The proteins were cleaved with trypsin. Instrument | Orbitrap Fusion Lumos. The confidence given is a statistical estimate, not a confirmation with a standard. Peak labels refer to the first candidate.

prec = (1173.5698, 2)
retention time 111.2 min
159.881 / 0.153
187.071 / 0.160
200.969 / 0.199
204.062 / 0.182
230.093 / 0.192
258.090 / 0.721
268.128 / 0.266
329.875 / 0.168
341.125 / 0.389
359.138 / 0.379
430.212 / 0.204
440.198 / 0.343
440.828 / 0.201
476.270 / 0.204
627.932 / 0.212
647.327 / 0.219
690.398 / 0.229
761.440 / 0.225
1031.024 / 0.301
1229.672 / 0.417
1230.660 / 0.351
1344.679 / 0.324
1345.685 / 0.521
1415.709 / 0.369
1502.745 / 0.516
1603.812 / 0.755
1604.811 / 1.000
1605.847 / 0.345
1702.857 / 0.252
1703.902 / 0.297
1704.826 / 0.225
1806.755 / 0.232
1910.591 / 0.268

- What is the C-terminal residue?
  It is lysine (K).

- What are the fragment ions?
  476.270 [y_4]; 690.398 [y_6 +TL]; 761.440 [y_7 +A]; 1229.672 [y_11]; 1344.679 [y_12 +S[+27.9949]]; 1415.709 [y_13 +A]; 1502.745 [y_14 +S]; 1603.812 [y_15 +T]; 1702.857 [y_16 +V]; 1031.024 [y_19²⁺ +PC[+57.0215]T]; 187.071 [b_2 +GE]; 268.128 [b_3-H2O]; 341.125 [int. PC[+57.0215]T-H2O]; 359.138 [int. PC[+57.0215]T]; 1345.685 [y_12 M+1]; 1604.811 [y_15 M+1]

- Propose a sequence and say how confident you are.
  {"GEVPC[+57.0215]TVTSAS[+27.9949]PLEEATLSELK": "very likely"}

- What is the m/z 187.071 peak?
  m/z 187.071 is identified as b_2, representing the first 2 residues (GE), charge 1+.

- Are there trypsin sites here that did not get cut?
  Missed cleavages: none.

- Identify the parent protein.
  ATP synthase peripheral stalk subunit OSCP, mitochondrial (ATP5PO, P48047), residues 137 to 158.